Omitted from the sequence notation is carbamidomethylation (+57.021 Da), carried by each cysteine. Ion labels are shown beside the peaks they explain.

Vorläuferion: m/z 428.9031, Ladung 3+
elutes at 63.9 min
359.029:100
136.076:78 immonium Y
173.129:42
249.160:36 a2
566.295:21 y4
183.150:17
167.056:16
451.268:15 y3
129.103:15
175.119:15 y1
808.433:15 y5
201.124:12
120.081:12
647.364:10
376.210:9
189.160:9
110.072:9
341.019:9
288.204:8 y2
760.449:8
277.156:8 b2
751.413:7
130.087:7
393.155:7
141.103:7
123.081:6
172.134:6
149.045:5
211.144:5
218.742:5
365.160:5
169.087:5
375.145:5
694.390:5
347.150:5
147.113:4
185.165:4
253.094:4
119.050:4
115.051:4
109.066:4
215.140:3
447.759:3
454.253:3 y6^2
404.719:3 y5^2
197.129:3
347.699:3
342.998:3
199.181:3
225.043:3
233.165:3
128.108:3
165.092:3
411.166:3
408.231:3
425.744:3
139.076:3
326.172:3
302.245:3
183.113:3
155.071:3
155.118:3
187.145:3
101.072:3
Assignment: YLTVK(gg)DYLR
Match probability: 99%
PTMs: a diglycine remnant of ubiquitin on K5
Calculated monoisotopic mass: 1283.6874 Da
Organism: Homo sapiens

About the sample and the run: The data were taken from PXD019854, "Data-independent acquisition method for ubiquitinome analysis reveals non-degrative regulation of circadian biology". Organism of origin: Homo sapiens. Enzyme: trypsin. Setup: Q Exactive, HCD.